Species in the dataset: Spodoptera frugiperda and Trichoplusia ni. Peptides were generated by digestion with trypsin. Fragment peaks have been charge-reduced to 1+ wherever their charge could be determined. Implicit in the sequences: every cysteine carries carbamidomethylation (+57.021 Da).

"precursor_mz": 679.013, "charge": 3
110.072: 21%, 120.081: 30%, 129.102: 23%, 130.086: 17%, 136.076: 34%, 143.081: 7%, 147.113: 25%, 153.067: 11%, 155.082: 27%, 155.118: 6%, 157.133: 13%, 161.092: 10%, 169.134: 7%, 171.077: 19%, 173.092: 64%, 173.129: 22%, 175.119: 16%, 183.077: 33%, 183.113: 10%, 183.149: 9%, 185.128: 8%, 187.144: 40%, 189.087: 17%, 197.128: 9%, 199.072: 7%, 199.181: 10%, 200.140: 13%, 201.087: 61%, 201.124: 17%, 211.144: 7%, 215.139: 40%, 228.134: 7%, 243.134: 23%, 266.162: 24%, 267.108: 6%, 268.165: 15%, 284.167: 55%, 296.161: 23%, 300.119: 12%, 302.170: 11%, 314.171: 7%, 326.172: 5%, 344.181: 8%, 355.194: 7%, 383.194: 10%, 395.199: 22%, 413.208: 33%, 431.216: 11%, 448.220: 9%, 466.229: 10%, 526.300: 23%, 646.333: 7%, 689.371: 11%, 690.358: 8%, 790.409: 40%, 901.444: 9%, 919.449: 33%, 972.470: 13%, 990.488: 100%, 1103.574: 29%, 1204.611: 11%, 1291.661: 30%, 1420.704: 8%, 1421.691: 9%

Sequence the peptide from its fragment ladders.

Precursor m/z = 679.013, charge = 3+, neutral mass = 2034.017 Da.

For the y series, read from the C-terminus and start from water plus a proton (19.018):
y1 147.113: +128.095 = K
y2 284.167: +137.054 = H
y3 413.208: +129.041 = E
y4 526.300: +113.092 = L/I
y5 689.371: +163.071 = Y
y6 790.409: +101.038 = T
y7 919.449: +129.040 = E
y8 990.488: +71.039 = A
y9 1103.574: +113.086 = L/I
y10 1204.611: +101.037 = T
y11 1291.661: +87.050 = S
y12 1420.704: +129.043 = E
MH+ minus the last y ion: 614.32 = a stretch of undetermined residues

b fragments, read from the N-terminus, starting with one proton (1.007):
b2 201.087: +200.080 = a gap that could be A + E
b3 314.171: +113.084 = L/I

Between the cleavages of b 314.171 and y 1420.704, by the precursor mass: 301.16 = a stretch of undetermined residues

Putting the steps together: <200.080>L<301.16>ESTLAETYLEHK. This is not a full sequence. Any L could be I.

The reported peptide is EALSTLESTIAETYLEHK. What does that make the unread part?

200.080 = EA (calculated 200.080)
301.16 = STL (calculated 301.164)
Calculated mass 2034.016 Da; observed 2034.017 Da.

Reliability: 0.99
Fragment matches:
* 110.072 = imm(H)
* 129.102 = y1-H2O
* 130.086 = y1-NH3
* 136.076 = imm(Y)
* 147.113 = y1
* 157.133 = internal AL-CO
* 161.092 = internal ST-CO
* 171.077 = internal ST-H2O
* 173.092 = a2
* 173.129 = internal LS-CO
* 183.077 = b2-H2O
* 183.113 = internal LS-H2O
* 185.128 = internal AL
* 187.144 = internal TL-CO
* 189.087 = internal ST
* 197.128 = internal TL-H2O
* 201.087 = b2
* 201.124 = internal LS
* 215.139 = internal TL
* 243.134 = internal LE
* 266.162 = y2-H2O
* 267.108 = internal EH
* 284.167 = y2
* 296.161 = b3-H2O
* 302.170 = internal LST
* 314.171 = b3
* 326.172 = internal TLE-H2O
* 344.181 = internal TLE
* 383.194 = b4-H2O
* 395.199 = y3-H2O
* 413.208 = y3
* 431.216 = internal STLE
* 526.300 = y4
* 646.333 = y11²⁺
* 689.371 = y5
* 790.409 = y6
* 901.444 = y7-H2O
* 919.449 = y7
* 972.470 = y8-H2O
* 990.488 = y8
* 1103.574 = y9
* 1204.611 = y10
* 1291.661 = y11
* 1420.704 = y12